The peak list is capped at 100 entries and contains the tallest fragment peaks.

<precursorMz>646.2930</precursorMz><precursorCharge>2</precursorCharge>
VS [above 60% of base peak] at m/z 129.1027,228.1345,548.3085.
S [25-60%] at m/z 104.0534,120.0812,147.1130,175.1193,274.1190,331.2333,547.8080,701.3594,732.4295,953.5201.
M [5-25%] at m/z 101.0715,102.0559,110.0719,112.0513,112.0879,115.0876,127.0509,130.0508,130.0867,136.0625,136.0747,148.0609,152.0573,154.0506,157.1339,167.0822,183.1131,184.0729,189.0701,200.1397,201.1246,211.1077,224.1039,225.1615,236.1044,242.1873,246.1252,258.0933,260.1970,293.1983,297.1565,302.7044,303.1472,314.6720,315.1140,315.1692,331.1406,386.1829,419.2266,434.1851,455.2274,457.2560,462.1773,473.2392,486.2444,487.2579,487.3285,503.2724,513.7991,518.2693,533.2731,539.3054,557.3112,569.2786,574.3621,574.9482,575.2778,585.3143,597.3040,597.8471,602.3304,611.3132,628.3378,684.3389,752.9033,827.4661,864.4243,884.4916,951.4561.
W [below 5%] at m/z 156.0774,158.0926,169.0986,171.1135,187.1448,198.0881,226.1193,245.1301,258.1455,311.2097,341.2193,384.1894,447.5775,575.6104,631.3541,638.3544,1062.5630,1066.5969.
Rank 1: MGS[+79.9663]GFSASGVALK
Confidence in the match: 0.98
Calculated monoisotopic mass: 1290.5679 Da; Precursor mass error: +2.7 ppm; Explained intensity: 35%; Neutral mass: 1290.571 Da; Order taken from the database: M1-G2, S3-F5, S6-A7, G9-V10
Interpreted peaks: 228.1345 [internal-GVA], 129.1027 [y1-H2O], 120.0812 [F immonium], 147.1130 [y1], 104.0534 [M immonium], 732.4295 [y8], 331.2333 [y3], 130.0867 [y1-NH3], 260.1970 [y2], 315.1692 [internal-ASGV], 574.3621 [y6], 242.1873 [y2-H2O], 189.0701 [b2], 597.3040 [p-H3PO4^2], 315.1140 [b4-H3PO4], 258.0933 [b3-H3PO4], 487.3285 [y5], 462.1773 [b5-H3PO4], 503.2724 [y11-H3PO4^2], 1062.5630 [y12-H3PO4], 341.2193 [internal-GVAL]

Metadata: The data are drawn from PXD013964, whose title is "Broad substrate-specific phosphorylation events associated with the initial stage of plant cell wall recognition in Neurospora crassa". Species: Neurospora crassa. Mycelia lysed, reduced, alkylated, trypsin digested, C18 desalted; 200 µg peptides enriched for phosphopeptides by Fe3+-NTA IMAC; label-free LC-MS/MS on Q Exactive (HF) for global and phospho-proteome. Sample conditions: strain: FGSC 2489; genotype: wild type; medium: Vogel's salts, pre-grown on 2% sucrose; treatment: D-xylose; dose: 2 mM; time: 2 minute; extract: IMAC phosphopeptide enrichment.